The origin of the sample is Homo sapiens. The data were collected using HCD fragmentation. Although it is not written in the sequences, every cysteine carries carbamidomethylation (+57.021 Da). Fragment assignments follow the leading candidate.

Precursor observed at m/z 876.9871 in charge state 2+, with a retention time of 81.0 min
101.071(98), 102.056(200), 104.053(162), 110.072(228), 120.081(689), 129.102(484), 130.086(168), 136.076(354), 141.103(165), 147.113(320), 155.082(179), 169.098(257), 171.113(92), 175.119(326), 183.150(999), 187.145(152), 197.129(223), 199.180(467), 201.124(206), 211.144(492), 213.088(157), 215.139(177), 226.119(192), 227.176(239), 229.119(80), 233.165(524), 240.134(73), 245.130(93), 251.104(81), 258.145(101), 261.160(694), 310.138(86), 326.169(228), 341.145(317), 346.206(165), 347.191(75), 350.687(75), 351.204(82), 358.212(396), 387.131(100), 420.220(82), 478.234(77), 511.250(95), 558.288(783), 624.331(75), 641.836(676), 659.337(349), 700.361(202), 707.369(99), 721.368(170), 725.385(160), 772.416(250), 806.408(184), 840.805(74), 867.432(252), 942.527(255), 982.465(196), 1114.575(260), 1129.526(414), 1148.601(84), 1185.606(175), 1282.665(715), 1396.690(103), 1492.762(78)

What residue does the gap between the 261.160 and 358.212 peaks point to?
For a gap of 97.052, the match is proline (P), with residue mass 97.053.

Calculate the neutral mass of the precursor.
That works out to 1751.960 Da: (m/z − 1.00728) × 2.

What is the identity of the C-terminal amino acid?
Lysine, i.e. K.

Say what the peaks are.
101.071 -> imm Q; 120.081 -> imm F; 129.102 -> y1-H2O; 130.086 -> y1-NH3; 141.103 -> internal PA-CO; 147.113 -> y1; 169.098 -> internal PA; 171.113 -> internal GL; 183.150 -> internal PL-CO; 187.145 -> internal LT-CO; 197.129 -> internal LT-H2O; 199.180 -> internal LL-CO; 211.144 -> internal PL; 213.088 -> internal PD; 215.139 -> internal LT; 226.119 -> internal PAG; 227.176 -> internal LL; 233.165 -> a2; 245.130 -> internal FP; 258.145 -> y2-NH3; 261.160 -> b2; 341.145 -> internal PAGD; 346.206 -> y3; 358.212 -> b3; 511.250 -> internal PAGDGL; 558.288 -> y5; 641.836 -> y13++; 659.337 -> y6; 772.416 -> y7; 942.527 -> y9; 1114.575 -> y11; 1185.606 -> y12; 1282.665 -> y13

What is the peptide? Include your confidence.
* IFPLPAGDGLLTPDAQK 90%

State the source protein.
C-Jun-amino-terminal kinase-interacting protein 4 (SPAG9, O60271), residues 206 to 222.

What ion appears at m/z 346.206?
At m/z 346.206 the ion is y3, which denotes the last 3 residues (AQK), charge 1+.